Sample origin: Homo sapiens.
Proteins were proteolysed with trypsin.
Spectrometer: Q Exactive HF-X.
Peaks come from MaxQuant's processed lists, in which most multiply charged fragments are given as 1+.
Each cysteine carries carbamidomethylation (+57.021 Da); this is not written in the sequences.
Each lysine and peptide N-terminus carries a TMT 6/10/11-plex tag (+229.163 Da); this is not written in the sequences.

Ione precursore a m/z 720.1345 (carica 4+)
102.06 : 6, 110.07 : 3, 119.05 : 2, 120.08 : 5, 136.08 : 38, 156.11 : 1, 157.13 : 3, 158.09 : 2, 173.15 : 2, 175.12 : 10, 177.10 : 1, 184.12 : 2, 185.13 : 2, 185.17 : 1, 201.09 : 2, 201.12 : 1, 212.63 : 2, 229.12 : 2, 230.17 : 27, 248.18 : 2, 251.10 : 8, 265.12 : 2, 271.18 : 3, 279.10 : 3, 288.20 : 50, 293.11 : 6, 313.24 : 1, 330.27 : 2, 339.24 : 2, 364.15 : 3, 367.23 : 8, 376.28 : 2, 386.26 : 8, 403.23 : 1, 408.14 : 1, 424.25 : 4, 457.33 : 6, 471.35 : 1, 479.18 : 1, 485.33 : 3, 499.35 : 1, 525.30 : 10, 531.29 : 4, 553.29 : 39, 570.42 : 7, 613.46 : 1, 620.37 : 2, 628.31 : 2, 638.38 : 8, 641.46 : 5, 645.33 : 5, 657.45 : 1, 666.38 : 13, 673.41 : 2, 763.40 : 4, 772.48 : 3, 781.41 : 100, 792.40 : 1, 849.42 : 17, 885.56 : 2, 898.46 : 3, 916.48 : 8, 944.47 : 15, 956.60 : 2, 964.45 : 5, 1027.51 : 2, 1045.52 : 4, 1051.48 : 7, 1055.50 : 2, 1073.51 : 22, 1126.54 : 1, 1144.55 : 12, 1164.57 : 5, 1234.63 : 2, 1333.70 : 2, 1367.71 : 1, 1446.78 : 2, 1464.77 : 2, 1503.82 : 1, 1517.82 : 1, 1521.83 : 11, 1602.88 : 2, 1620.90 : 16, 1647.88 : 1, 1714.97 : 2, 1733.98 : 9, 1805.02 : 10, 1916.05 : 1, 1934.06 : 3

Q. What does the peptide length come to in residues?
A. 22 residues.

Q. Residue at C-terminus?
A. R = arginine.

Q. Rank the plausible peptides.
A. HGEIDYEAIVKLSDGFNGADLR
How sure: 99%

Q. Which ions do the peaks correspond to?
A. 175.12 y1 +R, 288.20 y2 +L, 403.23 y3 +D, 531.29 y5 +GA, 645.33 y6 +N, 792.40 y7 +F, 849.42 y8 +G, 964.45 y9 +D, 1051.48 y10 +S, 1164.57 y11 +L, 1521.83 y12 +K, 1620.90 y13 +V, 1733.98 y14 +I, 1805.02 y15 +A, 1934.06 y16 +E, 367.23 b1 +H, 184.12 b1²⁺, 424.25 b2 +G, 212.63 b2²⁺, 553.29 b3 +E, 666.38 b4 +I, 781.41 b5 +D, 944.47 b6 +Y, 1073.51 b7 +E, 1144.55 b8 +A, 158.09 y1-NH3, 271.18 y2-NH3, 628.31 y6-NH3, 1503.82 y12-H2O, 1602.88 y13-H2O, 1916.05 y16-H2O, 763.40 b5-H2O, 1055.50 b7-H2O, 1126.54 b8-H2O, 339.24 a1, 525.30 a3, 638.38 a4, 916.48 a6, 1045.52 a7, 157.13 int. AI-CO, 185.13 int. AI, 201.09 int. EA, 201.12 int. LS, 229.12 int. ID, 251.10 int. DY-CO, 265.12 int. YE-CO, 279.10 int. DY, 293.11 int. YE, 364.15 int. YEA, 408.14 int. DYE, 457.33 int. VK, 471.35 int. KL, 479.18 int. DYEA, 570.42 int. IVK, 641.46 int. AIVK, 657.45 int. VKLS, 673.41 int. KLSD, 102.06 Imm-E, 110.07 Imm-H, 120.08 Imm-F, 136.08 Imm-Y, 230.17 cleaved tag

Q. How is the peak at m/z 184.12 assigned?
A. The peak at m/z 184.12 is the ion b1²⁺, which here means the first residue (H), charge 2+.

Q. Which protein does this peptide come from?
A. 26S proteasome regulatory subunit 10B (PSMC6, P62333), residues 323 to 344.

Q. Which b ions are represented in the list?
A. b1, b2, b3, b4, b5, b6, b7 and b8.

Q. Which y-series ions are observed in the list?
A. y1, y2, y3, y5, y6, y7, y8, y9, y10, y11, y12, y13, y14, y15 and y16.